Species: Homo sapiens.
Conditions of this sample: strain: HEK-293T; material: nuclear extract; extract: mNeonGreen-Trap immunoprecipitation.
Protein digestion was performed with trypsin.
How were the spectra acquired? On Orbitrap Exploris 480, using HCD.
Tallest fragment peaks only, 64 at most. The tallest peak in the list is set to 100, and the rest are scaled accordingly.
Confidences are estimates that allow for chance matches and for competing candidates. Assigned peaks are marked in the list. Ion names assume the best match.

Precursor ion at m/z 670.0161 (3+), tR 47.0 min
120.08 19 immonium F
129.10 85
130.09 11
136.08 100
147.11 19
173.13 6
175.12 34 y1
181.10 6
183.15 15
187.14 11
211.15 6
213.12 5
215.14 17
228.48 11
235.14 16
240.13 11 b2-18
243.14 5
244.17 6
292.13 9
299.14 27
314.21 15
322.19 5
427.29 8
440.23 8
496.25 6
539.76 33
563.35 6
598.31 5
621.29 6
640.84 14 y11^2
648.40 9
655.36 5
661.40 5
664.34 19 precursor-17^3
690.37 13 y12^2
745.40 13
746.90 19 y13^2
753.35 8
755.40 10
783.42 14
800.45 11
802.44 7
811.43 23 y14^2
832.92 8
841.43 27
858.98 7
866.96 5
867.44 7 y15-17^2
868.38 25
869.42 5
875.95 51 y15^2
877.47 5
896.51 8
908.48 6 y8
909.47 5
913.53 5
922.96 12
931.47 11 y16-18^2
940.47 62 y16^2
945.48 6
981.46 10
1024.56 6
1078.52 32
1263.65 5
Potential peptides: {"KEEELVSERTEAFTIAR": "near certain, 99%"}
Modifications: none | Formula: C86H142N24O31 | Calculated monoisotopic mass: 2007.0273 Da | Cleavages seen: 8 of 16 | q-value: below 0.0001 | From protein: ATP-binding cassette sub-family D member 1 (ABCD1, P33897) | Residues: 373-389 | Neutral mass: 2007.026 Da | Residues whose order the peaks leave open: S7-R9, T10-A16
Probably co-isolated: TLVLIGAQGVGRR (2+, m/z 670.41): 215.14 -> b2, 314.21 -> b3, 427.29 -> b4, 800.45 -> y8, 913.53 -> y9